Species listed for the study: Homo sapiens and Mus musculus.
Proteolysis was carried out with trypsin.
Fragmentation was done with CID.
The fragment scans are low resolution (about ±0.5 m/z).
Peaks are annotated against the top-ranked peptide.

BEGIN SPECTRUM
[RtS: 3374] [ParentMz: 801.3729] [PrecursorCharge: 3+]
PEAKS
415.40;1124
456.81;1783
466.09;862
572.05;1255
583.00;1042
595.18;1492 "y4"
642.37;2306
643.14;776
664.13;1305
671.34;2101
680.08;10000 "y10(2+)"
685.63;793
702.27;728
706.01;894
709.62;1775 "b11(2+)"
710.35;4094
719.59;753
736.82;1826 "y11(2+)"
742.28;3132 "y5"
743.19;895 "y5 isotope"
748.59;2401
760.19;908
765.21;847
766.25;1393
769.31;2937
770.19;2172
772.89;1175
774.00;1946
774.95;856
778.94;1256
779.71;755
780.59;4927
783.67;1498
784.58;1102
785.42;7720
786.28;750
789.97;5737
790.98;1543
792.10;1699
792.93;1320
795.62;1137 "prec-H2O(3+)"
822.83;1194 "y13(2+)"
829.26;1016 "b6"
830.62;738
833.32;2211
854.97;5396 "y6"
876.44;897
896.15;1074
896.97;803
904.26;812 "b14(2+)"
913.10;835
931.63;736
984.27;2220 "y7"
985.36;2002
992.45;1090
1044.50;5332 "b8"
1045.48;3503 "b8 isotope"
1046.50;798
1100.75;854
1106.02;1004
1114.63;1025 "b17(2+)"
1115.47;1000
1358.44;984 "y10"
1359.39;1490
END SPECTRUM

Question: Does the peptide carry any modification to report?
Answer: Yes: a TMT 6/10/11-plex tag on the N-terminus, oxidation on M14, carbamidomethylation on C15 and oxidation on M16.

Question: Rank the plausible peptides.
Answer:
* (+229.16)-AQDVDATNPNYEIM(+15.99)C(+57.02)M(+15.99)IR - 99%